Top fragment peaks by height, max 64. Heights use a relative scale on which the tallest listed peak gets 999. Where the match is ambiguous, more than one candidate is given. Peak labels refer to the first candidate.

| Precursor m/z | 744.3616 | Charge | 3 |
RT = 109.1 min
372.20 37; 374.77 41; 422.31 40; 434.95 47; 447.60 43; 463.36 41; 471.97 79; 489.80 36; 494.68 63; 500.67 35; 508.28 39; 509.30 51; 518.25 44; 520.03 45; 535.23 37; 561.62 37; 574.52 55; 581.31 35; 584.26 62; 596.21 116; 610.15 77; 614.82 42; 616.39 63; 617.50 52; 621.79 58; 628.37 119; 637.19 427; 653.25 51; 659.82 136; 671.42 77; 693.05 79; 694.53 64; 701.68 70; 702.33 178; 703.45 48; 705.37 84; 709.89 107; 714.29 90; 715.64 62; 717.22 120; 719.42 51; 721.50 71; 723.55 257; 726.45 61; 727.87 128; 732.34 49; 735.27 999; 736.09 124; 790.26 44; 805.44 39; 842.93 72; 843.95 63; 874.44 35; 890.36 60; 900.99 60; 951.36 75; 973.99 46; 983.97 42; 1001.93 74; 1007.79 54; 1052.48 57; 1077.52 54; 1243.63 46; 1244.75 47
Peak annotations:
973.99,y_19^2
372.20,b_3 +(+57.02)-ARS
735.27,b_14^2
Assignment: (+57.02)-ARSLAQQLSGEAAQSDAEADR (very weak, 30%)
Observed mass: 2230.063 Da

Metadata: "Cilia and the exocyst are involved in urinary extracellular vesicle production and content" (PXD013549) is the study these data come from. Species: Canis lupus familiaris. Conditions of this sample: strain: MDCK; material: extracellular vesicles from conditioned medium; medium: MEM with 5% exosome-depleted FBS; extract: ultracentrifugation pellet, tryptic digest. Protease for the digest: trypsin. Instrument of acquisition: LTQ Orbitrap Elite. Fragment tolerance: 0.5 m/z.